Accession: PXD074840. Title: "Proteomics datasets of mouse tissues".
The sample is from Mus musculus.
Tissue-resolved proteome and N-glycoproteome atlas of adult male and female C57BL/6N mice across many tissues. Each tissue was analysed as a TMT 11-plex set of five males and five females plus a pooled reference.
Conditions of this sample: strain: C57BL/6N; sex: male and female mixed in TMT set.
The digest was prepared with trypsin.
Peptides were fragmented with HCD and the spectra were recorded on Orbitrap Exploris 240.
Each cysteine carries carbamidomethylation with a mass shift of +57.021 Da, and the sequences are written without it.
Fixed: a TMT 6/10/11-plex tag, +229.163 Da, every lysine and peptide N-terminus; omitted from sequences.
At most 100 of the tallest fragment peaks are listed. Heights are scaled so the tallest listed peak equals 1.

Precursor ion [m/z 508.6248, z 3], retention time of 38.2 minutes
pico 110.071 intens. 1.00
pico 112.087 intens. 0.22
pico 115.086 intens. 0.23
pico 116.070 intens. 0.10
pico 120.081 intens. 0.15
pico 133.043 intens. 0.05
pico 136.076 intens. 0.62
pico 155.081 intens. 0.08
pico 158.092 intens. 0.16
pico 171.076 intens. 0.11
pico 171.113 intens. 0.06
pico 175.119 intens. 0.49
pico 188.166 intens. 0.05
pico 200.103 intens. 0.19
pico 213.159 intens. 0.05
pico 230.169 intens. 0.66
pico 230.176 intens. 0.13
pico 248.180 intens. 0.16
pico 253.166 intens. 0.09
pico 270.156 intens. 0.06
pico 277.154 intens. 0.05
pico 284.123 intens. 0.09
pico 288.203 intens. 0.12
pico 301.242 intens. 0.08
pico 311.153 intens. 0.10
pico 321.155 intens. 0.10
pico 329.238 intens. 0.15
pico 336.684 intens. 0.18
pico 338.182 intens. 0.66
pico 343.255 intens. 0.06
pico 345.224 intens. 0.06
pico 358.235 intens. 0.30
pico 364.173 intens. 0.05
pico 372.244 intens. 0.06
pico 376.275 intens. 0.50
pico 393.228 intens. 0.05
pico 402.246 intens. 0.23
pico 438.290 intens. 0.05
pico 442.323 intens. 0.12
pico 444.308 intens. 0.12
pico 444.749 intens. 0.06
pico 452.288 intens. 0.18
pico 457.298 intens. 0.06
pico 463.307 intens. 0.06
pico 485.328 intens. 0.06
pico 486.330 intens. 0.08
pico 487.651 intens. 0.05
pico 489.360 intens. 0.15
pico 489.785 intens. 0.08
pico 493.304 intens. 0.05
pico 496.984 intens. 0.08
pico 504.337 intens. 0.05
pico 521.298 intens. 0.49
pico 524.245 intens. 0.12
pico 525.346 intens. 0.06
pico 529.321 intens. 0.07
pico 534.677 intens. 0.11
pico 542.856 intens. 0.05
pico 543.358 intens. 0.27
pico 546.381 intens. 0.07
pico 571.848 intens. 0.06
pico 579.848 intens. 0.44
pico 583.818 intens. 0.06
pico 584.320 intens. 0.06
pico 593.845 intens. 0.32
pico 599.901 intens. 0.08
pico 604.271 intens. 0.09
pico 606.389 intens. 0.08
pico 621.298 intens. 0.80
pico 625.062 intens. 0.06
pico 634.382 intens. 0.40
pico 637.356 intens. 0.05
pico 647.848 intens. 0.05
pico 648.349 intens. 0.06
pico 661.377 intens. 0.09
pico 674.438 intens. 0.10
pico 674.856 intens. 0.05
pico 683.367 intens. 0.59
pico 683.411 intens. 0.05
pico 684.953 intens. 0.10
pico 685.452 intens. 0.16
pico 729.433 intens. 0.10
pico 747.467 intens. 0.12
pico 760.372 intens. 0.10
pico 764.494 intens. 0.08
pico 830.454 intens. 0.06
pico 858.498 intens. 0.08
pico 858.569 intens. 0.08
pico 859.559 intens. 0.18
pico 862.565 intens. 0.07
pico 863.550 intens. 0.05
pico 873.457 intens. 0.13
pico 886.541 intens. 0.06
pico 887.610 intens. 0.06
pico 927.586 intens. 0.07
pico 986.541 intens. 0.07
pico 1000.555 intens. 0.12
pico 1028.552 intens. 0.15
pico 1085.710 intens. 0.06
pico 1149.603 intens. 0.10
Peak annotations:
ion	m/z
imm. R-NH3	112.087
imm. Y	136.076
y1-NH3	158.092
y1	175.119
intact tag	230.169
internal-PGE	284.123
y5(2+)	311.153
y2-NH3	321.155
y2	338.182
b1	358.235
b5(2+)	452.288
a2	493.304
b2	521.298
y4	524.245
b7(2+)	529.321
y9(2+)	583.818
y9(2+)+i	584.320
b8(2+)	593.845
y5-NH3	604.271
a3	606.389
y5	621.298
b3	634.382
b4	747.467
y6-NH3	760.372
y7-NH3	873.457
b5-NH3	886.541
y8-NH3	986.541
y9-NH3	1149.603
Proposed peptides:
1. QYLLRPGEYR 99%
Elemental formula: C67[13C]4H111N18[15N]O18; Monoisotopic mass: 1522.8459 Da; Cleavages seen: 9 of 9; Residues the ladder does not order: none